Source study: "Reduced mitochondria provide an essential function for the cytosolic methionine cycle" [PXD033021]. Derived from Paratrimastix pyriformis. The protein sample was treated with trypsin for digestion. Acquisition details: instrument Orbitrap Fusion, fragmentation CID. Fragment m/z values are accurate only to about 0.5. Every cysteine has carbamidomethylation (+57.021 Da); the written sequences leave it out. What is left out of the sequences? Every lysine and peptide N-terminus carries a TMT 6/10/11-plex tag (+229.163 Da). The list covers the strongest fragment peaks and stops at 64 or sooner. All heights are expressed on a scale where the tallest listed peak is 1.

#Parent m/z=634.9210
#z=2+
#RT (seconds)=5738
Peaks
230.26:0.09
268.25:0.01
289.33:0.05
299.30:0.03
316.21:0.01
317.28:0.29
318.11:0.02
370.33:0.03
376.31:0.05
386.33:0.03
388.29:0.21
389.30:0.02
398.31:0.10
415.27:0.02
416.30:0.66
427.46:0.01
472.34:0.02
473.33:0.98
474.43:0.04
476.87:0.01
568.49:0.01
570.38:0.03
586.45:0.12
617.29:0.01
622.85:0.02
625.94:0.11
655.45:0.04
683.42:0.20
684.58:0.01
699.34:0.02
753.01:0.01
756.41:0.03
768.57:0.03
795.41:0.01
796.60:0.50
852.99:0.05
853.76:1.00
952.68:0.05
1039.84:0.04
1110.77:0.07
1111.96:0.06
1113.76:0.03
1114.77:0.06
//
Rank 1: SVPGLIPK
Confidence in the match: 99%
Modified residues: only the fixed ones
Molecular formula: C54[13C]8H107N11[15N]2O14
Mass error: +0.4 ppm
Matched intensity: 86%
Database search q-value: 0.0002
Order taken from the database: none
Ion assignments: [(376.31, "y1 +K"), (473.33, "y2 +P"), (586.45, "y3 +I"), (756.41, "y5 +GL"), (853.76, "y6 +P"), (952.68, "y7 +V"), (317.28, "b1 +S"), (416.30, "b2 +V"), (570.38, "b4 +PG"), (683.42, "b5 +L"), (796.60, "b6 +I"), (398.31, "b2-H2O"), (289.33, "a1"), (388.29, "a2"), (655.45, "a5"), (768.57, "a6"), (625.94, "precursor-H2O²⁺"), (474.43, "y2 isotope"), (684.58, "b5 isotope")]